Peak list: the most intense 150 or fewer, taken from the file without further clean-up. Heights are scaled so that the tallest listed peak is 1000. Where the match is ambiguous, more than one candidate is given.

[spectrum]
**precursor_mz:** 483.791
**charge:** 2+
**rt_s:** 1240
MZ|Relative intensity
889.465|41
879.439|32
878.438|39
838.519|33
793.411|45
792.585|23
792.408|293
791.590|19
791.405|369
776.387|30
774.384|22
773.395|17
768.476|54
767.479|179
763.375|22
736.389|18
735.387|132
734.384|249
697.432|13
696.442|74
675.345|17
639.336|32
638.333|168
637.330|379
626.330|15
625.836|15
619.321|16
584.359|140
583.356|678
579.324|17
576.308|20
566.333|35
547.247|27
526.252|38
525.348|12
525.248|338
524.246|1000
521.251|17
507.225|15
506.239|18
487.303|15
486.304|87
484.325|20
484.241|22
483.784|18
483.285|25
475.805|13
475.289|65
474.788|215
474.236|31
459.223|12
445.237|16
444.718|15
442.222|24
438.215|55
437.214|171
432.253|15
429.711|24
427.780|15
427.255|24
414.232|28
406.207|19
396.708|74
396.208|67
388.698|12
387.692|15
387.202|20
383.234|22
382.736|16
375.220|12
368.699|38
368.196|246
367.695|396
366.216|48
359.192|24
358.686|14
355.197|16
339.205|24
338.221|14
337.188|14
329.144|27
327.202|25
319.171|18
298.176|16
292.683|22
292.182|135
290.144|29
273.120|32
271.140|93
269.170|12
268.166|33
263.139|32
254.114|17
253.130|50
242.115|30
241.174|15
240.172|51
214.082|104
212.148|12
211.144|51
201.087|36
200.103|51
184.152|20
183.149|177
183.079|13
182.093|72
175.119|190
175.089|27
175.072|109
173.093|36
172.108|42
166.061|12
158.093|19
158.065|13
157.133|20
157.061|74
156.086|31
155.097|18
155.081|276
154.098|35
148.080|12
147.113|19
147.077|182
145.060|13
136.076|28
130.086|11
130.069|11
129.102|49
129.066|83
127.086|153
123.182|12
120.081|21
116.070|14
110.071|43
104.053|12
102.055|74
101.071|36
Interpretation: QAALPPLTR
Probability: 0.99
Alternative assignments: none found
Calculated mass: 965.5658 Da
Cleavages seen: 6 of 8
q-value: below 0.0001
Organism: Akkermansia muciniphila
Measured neutral mass: 965.567 Da
Order not fixed by the main ion series: P6-T8
Ion assignments:
175.119: y1+
486.304: y4+
583.356: y5+
292.182: y5++
696.442: y6+
767.479: y7+
838.519: y8+
200.103: b2+
271.140: b3+
158.093: y1-NH3+
566.333: y5-NH3+
182.093: b2-H2O+
183.079: b2-NH3+
253.130: b3-H2O+
254.114: b3-NH3+
366.216: b4-H2O+
101.071: a1+
172.108: a2+
474.788: precursor-H2O++
292.683: y5++ iso1
475.289: precursor-H2O++ iso1
487.303: y4+ iso1
584.359: y5+ iso1
768.476: y7+ iso1
Probable co-eluting peptide: SSGPISFDR [z=2] - b2+ 175.072, y2+ 290.144, b4+ 329.144, y3+ 437.214, y4+ 524.246, y5+ 637.330, y6+ 734.384, y7+ 791.405, y8+ 878.438

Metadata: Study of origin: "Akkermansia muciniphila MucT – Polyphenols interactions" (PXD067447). This one is from Akkermansia muciniphila ATCC BAA-835. Experimental condition: strain: MucT (ATCC BAA-835); material: cells; medium: basal medium; treatment: vehicle control; time: 21 h. Protein cleavage by trypsin. Mass spectrometer Orbitrap Exploris 480, fragmentation HCD.